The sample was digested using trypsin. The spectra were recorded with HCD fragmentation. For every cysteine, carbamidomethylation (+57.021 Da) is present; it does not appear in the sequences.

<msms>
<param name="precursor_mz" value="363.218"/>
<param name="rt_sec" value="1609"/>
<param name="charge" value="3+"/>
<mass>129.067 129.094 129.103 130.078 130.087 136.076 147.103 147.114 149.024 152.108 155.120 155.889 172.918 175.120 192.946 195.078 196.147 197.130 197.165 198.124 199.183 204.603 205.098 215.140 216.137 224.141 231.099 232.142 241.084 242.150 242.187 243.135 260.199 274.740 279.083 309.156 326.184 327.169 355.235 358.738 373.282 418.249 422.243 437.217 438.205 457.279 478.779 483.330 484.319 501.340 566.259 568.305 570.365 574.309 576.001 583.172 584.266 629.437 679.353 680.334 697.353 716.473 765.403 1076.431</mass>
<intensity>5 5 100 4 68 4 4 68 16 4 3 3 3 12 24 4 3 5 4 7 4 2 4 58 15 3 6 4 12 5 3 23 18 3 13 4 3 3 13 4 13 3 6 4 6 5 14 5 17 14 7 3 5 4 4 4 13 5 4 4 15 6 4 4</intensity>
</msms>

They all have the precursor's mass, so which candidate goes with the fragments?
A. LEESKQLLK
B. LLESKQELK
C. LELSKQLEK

Selected: A, LEESKQLLK. b and y ion matches: 8 for A, 2 for B and 2 for C.

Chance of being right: 99%
Peak identities: 129.103 y_1-18 | 130.087 y_1-17 | 147.114 y_1 | 198.124 internal SK-18 | 215.140 a_2 | 216.137 internal SK | 242.150 internal QL | 242.187 y_2-18 | 243.135 b_2 | 260.199 y_2 | 355.235 internal QLL | 358.738 y_6(2+) | 373.282 y_3 | 457.279 internal SKQL | 478.779 y_8-18(2+) | 483.330 y_4-18 | 484.319 y_4-17 | 501.340 y_4 | 629.437 y_5 | 697.353 b_6-18 | 716.473 y_6